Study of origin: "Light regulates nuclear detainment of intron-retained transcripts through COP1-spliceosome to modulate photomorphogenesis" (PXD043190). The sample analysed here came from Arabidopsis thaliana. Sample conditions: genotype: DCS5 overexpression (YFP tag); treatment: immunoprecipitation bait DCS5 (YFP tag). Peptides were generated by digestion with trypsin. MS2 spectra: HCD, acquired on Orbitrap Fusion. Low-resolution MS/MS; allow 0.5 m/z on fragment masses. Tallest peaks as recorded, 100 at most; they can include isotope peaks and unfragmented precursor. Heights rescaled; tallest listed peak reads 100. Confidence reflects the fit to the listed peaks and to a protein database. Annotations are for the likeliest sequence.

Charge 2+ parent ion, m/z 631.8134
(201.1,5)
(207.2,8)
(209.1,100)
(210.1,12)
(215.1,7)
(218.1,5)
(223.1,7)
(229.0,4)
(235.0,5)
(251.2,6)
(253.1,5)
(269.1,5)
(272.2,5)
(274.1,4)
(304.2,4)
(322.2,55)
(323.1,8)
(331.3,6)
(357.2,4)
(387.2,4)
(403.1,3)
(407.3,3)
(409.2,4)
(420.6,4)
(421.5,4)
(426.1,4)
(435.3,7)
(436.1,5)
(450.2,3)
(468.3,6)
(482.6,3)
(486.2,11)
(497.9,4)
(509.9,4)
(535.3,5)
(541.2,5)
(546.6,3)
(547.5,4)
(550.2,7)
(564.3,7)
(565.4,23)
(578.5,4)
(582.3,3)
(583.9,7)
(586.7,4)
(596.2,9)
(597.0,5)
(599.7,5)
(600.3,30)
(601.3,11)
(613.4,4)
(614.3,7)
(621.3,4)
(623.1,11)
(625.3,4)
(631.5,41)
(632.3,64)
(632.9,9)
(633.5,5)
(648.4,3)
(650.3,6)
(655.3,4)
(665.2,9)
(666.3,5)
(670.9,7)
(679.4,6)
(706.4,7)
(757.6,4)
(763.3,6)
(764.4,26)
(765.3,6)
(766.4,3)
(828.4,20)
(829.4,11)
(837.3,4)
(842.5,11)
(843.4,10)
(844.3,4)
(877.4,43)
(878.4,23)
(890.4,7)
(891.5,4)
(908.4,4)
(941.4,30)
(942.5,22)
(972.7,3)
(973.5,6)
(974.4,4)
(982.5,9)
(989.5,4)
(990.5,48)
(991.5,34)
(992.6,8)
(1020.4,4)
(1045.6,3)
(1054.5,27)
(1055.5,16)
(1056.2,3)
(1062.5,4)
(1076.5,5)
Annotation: 550.2: y4 | 665.2: y5 | 828.4: y6 | 941.4: y7 | 1054.5: y8 | 596.2: y9^2 | 209.1: b2 | 435.3: b4 | 842.5: b7 | 407.3: a4 | 322.2: y2 or b3 | 623.1: p-H2O^2 | 666.3: y5 13C | 829.4: y6 13C | 942.5: y7 13C | 1055.5: y8 13C
Best candidate: AHILYDEVM[+15.9949]R
Probability correct: 99%
Monoisotopic mass: 1261.6125 Da
Error: -0.2 ppm
Intensity explained: 32%
Neutral mass: 1261.612 Da
Order not shown by the fragments: V8-R10